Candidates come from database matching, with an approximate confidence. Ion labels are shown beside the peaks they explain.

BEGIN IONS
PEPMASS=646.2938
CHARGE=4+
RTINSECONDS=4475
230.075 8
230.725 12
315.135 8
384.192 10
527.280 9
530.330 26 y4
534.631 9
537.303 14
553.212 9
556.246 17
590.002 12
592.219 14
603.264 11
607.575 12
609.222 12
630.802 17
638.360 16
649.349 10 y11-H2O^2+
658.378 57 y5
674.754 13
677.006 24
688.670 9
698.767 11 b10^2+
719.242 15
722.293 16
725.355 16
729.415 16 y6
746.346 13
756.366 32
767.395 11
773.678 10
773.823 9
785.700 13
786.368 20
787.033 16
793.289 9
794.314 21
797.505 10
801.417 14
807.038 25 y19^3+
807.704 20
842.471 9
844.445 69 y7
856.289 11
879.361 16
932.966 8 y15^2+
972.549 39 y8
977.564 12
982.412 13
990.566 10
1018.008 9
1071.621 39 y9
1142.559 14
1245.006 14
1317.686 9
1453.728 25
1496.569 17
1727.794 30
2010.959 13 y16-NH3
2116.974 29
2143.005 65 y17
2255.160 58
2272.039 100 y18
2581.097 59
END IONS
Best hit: YM[+15.9949]EDYHQFHEDVKDAQELLR, probability 99%
PTMs: oxidation on M2; Molecular formula: C113H164N30O38S; Error: -3.2 ppm; Intensity explained: 37%; Bonds covered: 11 of 19; Source protein: Periplakin (PPL, O60437); Species: Homo sapiens; Residues whose order the peaks leave open: D4-Y5, H6-E10, E17-R20

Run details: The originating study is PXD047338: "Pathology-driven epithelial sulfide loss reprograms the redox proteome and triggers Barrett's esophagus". Sample organism: Homo sapiens. The enzyme used for digestion was trypsin. Spectrometer: timsTOF Pro 2.